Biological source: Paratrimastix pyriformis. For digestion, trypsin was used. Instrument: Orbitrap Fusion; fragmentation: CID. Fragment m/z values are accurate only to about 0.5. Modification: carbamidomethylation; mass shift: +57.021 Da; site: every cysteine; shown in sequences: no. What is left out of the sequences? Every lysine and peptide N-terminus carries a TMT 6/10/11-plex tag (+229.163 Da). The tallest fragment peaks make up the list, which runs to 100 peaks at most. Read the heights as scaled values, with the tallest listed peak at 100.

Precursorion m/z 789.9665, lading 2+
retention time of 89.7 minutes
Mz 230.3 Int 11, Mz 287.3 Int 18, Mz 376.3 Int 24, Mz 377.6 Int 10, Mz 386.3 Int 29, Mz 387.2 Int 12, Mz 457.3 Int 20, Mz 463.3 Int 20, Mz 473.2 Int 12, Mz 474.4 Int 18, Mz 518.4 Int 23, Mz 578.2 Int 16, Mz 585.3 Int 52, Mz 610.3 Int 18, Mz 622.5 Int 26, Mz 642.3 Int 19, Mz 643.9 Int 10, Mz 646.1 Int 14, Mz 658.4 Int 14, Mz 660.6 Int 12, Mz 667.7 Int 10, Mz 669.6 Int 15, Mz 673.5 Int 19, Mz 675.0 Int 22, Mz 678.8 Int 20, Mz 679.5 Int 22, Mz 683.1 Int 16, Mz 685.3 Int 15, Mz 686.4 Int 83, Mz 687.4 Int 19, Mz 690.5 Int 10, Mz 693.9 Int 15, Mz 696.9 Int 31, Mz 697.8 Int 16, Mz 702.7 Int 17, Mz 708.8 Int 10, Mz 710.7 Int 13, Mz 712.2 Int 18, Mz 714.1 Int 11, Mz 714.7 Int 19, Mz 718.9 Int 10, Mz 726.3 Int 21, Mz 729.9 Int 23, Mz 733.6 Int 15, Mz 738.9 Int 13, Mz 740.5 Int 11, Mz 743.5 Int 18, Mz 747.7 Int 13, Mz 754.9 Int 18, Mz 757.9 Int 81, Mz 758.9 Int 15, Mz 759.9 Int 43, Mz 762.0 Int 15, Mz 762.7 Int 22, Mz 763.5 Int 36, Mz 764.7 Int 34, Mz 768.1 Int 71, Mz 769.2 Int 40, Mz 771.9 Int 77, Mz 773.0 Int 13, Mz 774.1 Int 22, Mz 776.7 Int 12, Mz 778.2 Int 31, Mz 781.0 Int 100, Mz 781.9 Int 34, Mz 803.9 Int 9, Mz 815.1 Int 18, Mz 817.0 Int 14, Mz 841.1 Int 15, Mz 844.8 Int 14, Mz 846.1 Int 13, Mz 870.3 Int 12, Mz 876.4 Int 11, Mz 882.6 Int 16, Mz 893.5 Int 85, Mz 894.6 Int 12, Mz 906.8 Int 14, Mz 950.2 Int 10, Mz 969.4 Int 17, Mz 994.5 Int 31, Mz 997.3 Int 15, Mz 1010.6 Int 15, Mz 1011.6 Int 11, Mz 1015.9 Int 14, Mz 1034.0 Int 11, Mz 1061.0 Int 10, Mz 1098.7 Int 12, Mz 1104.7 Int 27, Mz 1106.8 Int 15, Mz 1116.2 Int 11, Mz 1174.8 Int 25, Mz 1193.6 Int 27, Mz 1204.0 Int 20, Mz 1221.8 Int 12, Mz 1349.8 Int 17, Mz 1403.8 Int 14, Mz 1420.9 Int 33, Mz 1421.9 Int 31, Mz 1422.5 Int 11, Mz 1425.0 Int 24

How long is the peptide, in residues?
The peptide has 11 residues.

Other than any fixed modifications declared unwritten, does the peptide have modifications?
No, none.

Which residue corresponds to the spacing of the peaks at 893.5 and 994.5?
The separation is 101.0, consistent with threonine (T) at residue mass 101.0.

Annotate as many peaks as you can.
b1 287.3; y1 376.3; b2 386.3; b3 457.3; y2 463.3; b4 585.3; y3 610.3; b5 686.4; b5 M+1 687.4; parent-H2O^2 781.0; y6-NH3 876.4; b7 882.6; y6 893.5; y6 M+1 894.6; y7 994.5; y9 1193.6

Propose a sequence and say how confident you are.
GVAQTPVSFSK [0.99]

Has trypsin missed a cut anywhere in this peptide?
No.

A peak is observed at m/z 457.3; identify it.
The peak at m/z 457.3 is assigned to b3, which represents the first 3 residues (GVA), charge 1+.

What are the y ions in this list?
y1, y2, y3, y6, y7 and y9.